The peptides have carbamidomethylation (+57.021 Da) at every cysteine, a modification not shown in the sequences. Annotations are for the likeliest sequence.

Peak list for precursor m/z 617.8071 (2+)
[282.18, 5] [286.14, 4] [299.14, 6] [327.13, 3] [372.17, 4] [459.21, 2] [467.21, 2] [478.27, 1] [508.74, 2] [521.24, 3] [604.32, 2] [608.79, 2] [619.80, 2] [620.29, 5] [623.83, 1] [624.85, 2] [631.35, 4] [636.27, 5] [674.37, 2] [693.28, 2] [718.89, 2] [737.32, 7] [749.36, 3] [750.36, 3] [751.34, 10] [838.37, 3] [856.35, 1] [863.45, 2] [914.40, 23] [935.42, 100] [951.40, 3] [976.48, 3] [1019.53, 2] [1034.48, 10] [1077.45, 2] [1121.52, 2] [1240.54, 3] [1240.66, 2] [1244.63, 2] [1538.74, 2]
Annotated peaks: 508.74 is y_8-H2O++, 620.29 is y_5, 749.36 is y_6, 1034.48 is y_8, 1121.52 is y_9
Candidate peptides:
#1 LSEREFDPNK | 80%
#2 AWNLICDVSR isolated at M+1 | 10%
The fragments do not clearly separate these candidates.
Measured neutral mass: 1233.600 Da

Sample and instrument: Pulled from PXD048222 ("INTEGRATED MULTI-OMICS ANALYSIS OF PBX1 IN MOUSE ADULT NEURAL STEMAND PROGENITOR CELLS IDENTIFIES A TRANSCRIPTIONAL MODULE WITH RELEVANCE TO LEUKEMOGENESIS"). Species: Mus musculus. Proteins were cut into peptides with trypsin. Instrument = timsTOF Pro 2. The software merged each recognised isotope cluster into one peak at charge 1.